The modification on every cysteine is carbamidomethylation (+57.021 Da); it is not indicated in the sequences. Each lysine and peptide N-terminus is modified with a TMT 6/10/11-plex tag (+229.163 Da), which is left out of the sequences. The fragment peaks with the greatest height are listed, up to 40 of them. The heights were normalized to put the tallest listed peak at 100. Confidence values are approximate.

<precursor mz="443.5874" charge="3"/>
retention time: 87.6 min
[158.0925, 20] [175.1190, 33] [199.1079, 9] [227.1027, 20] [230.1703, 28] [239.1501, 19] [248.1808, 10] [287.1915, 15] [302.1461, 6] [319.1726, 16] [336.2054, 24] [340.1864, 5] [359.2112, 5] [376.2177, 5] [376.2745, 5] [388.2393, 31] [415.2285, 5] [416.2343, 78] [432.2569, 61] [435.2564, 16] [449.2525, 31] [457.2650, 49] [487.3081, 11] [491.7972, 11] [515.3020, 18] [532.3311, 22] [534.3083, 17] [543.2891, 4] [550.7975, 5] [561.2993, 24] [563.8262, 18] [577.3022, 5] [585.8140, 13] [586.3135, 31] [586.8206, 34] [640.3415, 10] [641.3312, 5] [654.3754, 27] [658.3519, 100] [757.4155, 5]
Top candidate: GEVRPELGSR
Confidence: 0.99
Molecular formula: C53[13C]4H98N17[15N]O18
Calculated monoisotopic mass: 1327.7411 Da
Precursor mass error: -0.5 ppm
Intensity explained: 77%
Protein's organism: Homo sapiens
Precursor neutral mass: 1327.740 Da
Order not shown by the fragments: none
Peak labels: y1-NH3 = 158.09; y1 = 175.12; int. PE-CO = 199.11; int. PE = 227.10; cleaved tag = 230.17; b1 = 287.19; y3-NH3 = 302.15; y3 = 319.17; b4^2+ = 336.21; int. PEL = 340.19; b5-NH3^2+ = 376.22; a2 = 388.24; y4-NH3 = 415.23; b2 = 416.23; y4 = 432.26; b6^2+ = 449.25; y8^2+ = 457.27; a3 = 487.31; b3 = 515.30; b8^2+ = 534.31; y5-H2O = 543.29; y5 = 561.30; y6-H2O = 640.34; y6-NH3 = 641.33; b4-NH3 = 654.38; y6 = 658.35

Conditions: Source species: Homo sapiens. The proteins had been digested by trypsin. For these measurements the instrument was Q Exactive and fragmentation was done by HCD.